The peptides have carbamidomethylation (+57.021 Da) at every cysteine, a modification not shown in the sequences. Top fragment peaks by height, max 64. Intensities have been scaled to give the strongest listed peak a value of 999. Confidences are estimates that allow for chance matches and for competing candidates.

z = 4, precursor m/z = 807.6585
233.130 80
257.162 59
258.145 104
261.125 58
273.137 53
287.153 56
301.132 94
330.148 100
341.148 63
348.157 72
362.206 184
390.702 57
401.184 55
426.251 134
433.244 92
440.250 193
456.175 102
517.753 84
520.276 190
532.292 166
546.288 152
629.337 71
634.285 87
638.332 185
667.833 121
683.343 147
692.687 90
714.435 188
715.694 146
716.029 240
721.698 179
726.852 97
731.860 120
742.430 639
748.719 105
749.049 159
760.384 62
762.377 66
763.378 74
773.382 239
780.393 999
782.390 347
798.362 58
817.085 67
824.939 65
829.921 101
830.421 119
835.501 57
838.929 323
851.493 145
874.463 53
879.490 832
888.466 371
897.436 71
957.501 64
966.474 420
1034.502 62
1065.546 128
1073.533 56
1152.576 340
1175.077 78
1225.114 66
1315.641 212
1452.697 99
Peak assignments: 362.206: y3 +SQK; 433.244: y4 +A; 520.276: y5 +S; 683.343: y6 +Y; 780.393: y7 +P; 390.702: y7(2+); 966.474: y8 +W; 1065.546: y9 +V; 1152.576: y10 +S; 1315.641: y11 +Y; 1452.697: y12 +H; 726.852: y12(2+); 1175.077: y20(2+); 532.292: b4; 742.430: b6 +PL; 879.490: b7 +H; 440.250: b7(2+); 546.288: b9(2+) +PD; 667.833: b11(2+) +QD; 731.860: b12(2+) +Q; 782.390: b13(2+) +T; 838.929: b14(2+) +L; 888.466: b15(2+) +V; 638.332: b16(3+) +H; 692.687: b17(3+) +Y; 721.698: b18(3+) +S; 257.162: y2-H2O; 258.145: y2-NH3; 762.377: y7-H2O; 287.153: b2-NH3; 773.382: b13-H2O(2+); 829.921: b14-H2O(2+); 830.421: b14-NH3(2+); 1073.533: b18-NH3(2+); 714.435: a6; 851.493: a7; 233.130: int PY-CO; 261.125: int PY; 273.137: int HY-CO; 301.132: int HY; 330.148: int PYS-H2O; 341.148: int PDQ; 348.157: int PYS; 456.175: int PDQD; 634.285: int PYSASQ
Top hit: FRVEPLHPDQDQTLVHYSVWPYSASQK
Posterior probability: 99%
Mods: none
Formula: C148H215N39O43
Explained intensity: 84%

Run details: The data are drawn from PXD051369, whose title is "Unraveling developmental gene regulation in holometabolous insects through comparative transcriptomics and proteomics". Taxon: Bombyx mori. Sample details: material: whole animal; time: egg, freshly laid (white); stage: egg. Protease: trypsin. Instrument: Orbitrap Exploris 480 (fragmentation by HCD).